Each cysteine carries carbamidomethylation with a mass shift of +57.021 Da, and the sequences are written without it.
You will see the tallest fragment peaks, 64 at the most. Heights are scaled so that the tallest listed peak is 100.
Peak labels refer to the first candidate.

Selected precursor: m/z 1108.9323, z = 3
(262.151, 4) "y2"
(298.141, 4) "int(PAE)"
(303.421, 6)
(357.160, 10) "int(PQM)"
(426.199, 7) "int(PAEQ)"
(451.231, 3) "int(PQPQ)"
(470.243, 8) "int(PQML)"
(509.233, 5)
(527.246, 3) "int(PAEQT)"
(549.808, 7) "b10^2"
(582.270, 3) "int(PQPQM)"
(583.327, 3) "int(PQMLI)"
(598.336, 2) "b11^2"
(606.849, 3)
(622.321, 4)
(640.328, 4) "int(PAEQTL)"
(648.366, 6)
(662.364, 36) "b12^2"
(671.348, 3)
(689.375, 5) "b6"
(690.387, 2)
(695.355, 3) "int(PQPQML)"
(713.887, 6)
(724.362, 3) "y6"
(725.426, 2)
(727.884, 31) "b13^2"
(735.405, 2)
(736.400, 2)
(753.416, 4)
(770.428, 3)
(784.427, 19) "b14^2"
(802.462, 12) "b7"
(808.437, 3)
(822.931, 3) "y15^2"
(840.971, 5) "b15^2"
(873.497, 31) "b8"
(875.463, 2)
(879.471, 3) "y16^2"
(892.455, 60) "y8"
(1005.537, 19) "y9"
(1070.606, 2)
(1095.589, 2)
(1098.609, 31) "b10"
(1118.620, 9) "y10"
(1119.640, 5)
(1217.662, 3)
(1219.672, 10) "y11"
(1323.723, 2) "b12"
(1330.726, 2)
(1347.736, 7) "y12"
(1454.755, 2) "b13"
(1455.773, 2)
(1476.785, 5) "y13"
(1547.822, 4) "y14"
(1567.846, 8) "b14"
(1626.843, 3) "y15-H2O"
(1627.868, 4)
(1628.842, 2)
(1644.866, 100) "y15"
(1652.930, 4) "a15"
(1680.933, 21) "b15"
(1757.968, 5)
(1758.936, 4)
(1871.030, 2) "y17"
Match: ILTHSHIAPQPQMLIPAEQTLLPAGYIESR - 0.99
Mods: none; Elemental formula: C150H242N40O43S; Precursor error: +1.5 ppm; Bonds covered: 18 of 29; Precursor neutral mass: 3323.775 Da

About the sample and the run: The sample is from Drosophila virilis. FLAG pull-down; on-bead trypsin digestion, reduction, alkylation, desalting; Ultimate 3000 nanoLC, 15 cm ReproSil C18-AQ column, 50-min acetonitrile gradient; Q Exactive HF, data-dependent top-10 acquisition, label-free. The sample: treatment: FLAG pull-down of MSL2vir-FLAG; extract: anti-FLAG affinity purification, on-bead tryptic digest. The enzyme used for digestion was trypsin. The peptide ions were fragmented by HCD; the mass spectrometer was Q Exactive HF.